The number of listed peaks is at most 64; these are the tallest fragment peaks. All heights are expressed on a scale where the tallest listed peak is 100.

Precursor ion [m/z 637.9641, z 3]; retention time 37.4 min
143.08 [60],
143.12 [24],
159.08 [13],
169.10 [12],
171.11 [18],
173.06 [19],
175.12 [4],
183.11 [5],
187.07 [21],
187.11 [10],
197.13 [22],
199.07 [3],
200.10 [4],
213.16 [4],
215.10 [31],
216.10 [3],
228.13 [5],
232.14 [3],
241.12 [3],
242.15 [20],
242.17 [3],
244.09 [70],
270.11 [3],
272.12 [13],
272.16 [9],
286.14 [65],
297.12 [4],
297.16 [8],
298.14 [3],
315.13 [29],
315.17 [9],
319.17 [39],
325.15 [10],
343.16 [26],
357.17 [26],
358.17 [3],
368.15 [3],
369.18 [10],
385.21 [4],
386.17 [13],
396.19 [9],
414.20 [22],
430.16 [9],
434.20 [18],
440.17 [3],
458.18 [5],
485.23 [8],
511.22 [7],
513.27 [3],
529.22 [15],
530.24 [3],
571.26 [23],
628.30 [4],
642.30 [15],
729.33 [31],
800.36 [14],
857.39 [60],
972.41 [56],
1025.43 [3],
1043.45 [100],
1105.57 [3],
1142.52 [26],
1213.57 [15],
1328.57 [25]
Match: AAVDGAVDAVADGASAHDSGR [confident]
Molecular formula: C76H122N26O32
Monoisotopic mass: 1910.8718 Da
Intensity explained: 83%
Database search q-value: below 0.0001
Peak labels:
143.08 [60] "b_2",
143.12 [24] "AV-CO internal",
159.08 [13] "AS internal",
169.10 [12] "unknown",
171.11 [18] "AV internal",
173.06 [19] "DG internal",
175.12 [4] "y_1",
183.11 [5] "unknown",
187.07 [21] "DA internal",
187.11 [10] "VD-CO internal",
197.13 [22] "unknown",
199.07 [3] "unknown",
200.10 [4] "unknown",
213.16 [4] "unknown",
215.10 [31] "VD internal",
216.10 [3] "GAS internal",
228.13 [5] "GAV internal",
232.14 [3] "y_2",
241.12 [3] "unknown",
242.15 [20] "b_3",
242.17 [3] "unknown",
244.09 [70] "DGA internal",
270.11 [3] "unknown",
272.12 [13] "VDG internal",
272.16 [9] "unknown",
286.14 [65] "AVD internal",
297.12 [4] "unknown",
297.16 [8] "unknown",
298.14 [3] "unknown",
315.13 [29] "ADGA internal",
315.17 [9] "unknown",
319.17 [39] "y_3",
325.15 [10] "unknown",
343.16 [26] "AVDG internal",
357.17 [26] "b_4",
358.17 [3] "unknown",
368.15 [3] "unknown",
369.18 [10] "unknown",
385.21 [4] "VDAV internal",
386.17 [13] "unknown",
396.19 [9] "b_5-H2O",
414.20 [22] "b_5",
430.16 [9] "unknown",
434.20 [18] "y_4",
440.17 [3] "unknown",
458.18 [5] "unknown",
485.23 [8] "b_6",
511.22 [7] "unknown",
513.27 [3] "unknown",
529.22 [15] "unknown",
530.24 [3] "unknown",
571.26 [23] "y_5",
628.30 [4] "unknown",
642.30 [15] "y_6",
729.33 [31] "y_7",
800.36 [14] "y_8",
857.39 [60] "y_9",
972.41 [56] "y_10",
1025.43 [3] "y_11-H2O",
1043.45 [100] "y_11",
1105.57 [3] "unknown",
1142.52 [26] "y_12",
1213.57 [15] "y_13",
1328.57 [25] "y_14"

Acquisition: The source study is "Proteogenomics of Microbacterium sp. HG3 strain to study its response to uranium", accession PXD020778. The sample was obtained from Microbacterium sp. The digestion used trypsin. Recorded on Q Exactive HF.